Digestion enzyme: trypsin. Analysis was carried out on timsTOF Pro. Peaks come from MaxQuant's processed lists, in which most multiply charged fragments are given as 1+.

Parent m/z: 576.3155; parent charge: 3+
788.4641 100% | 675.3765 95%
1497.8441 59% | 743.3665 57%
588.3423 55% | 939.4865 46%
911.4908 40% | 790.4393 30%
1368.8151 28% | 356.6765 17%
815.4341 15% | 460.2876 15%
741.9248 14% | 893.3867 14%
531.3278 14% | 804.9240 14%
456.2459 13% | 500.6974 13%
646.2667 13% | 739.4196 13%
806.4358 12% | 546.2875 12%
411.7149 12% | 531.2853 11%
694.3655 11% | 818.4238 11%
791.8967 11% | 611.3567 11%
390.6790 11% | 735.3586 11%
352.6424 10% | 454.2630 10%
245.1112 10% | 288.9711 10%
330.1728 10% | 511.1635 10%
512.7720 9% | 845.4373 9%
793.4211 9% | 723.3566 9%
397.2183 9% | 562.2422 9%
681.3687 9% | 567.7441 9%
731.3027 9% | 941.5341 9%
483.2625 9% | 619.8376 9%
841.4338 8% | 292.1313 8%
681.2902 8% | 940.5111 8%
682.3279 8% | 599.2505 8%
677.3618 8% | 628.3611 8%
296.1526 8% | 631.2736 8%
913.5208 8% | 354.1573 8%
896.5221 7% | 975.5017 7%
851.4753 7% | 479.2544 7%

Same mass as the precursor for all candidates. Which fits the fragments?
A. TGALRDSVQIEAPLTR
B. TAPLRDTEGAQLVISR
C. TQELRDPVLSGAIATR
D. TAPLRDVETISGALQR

C, TQELRDPVLSGAIATR.

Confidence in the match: 99%
Peak annotations: y3-NH3 at 330.1728, b7-H2O++ at 411.7149, int. PVLSG at 454.2630, y4 at 460.2876, y5 at 531.3278, y6 at 588.3423, y12-NH3++ at 619.8376, y12++ at 628.3611, y7 at 675.3765, b6 at 743.3665, y8 at 788.4641, y15-NH3++ at 804.9240, a8 at 911.4908, b8 at 939.4865, y13 at 1368.8151, y14 at 1497.8441